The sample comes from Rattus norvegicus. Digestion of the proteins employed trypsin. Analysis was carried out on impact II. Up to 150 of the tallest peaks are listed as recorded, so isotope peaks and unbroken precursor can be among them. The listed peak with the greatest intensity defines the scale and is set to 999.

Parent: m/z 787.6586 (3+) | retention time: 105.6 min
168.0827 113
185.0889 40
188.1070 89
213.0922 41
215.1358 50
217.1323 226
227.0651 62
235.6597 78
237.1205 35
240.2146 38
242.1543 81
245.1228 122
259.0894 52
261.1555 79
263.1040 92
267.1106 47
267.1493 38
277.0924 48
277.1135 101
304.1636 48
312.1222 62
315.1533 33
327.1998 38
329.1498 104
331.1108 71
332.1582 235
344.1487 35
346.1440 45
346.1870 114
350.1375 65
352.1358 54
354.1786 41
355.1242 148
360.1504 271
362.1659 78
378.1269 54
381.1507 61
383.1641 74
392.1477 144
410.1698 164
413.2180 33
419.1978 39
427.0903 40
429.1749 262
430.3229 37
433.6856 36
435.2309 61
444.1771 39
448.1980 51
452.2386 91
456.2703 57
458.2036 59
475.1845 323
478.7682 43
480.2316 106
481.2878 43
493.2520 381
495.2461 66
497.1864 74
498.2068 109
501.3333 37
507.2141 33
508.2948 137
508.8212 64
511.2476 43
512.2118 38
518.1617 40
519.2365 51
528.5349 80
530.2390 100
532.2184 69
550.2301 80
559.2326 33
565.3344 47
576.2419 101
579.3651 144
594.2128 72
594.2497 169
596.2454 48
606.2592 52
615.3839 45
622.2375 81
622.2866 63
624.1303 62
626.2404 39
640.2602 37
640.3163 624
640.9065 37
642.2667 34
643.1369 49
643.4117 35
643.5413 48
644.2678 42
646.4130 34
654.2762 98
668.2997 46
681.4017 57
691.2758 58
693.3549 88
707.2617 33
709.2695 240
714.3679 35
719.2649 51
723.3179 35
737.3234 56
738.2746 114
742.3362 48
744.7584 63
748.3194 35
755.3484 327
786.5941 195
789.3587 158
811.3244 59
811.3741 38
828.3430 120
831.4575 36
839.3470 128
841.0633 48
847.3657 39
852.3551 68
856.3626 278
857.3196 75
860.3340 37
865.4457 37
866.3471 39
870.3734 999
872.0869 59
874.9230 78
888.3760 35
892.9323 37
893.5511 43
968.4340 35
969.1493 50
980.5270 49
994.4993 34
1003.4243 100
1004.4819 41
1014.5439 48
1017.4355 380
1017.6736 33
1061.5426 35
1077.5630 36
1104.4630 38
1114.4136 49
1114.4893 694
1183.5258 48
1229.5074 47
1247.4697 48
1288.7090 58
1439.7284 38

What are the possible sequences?
DPFSFDFFEDPFDDFFGNR (prob. 0.99)

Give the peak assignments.
a2 at 185.0889; y3-NH3 at 329.1498; a3 at 332.1582; y3 at 346.1870; b3 at 360.1504; internal FDD at 378.1269; internal FDF at 410.1698; b4-H2O at 429.1749; y4 at 493.2520; b5-H2O at 576.2419; b5 at 594.2497; y10-H2O^2 at 606.2592; y5 at 640.3163; b6-H2O at 691.2758; b6 at 709.2695; y6-H2O at 737.3234; y6 at 755.3484; y7-H2O at 852.3551; b7 at 856.3626; y7 at 870.3734; b8 at 1003.4243; y8 at 1017.4355; y9 at 1114.4893; y10 at 1229.5074; b10 at 1247.4697

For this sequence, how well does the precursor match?
The theoretical m/z is 787.6639, which gives an error of -6.7 ppm.

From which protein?
DnaJ homolog subfamily B member 6 (Dnajb6, Q6AYU3), residues 109 to 127; number of other genes with the same peptide: 1.

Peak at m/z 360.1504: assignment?
The annotation at m/z 360.1504 is b3, which stands for the first 3 residues (DPF), charge 1+.

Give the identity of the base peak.
The annotation at m/z 870.3734 is y7, which stands for the last 7 residues (DDFFGNR), charge 1+.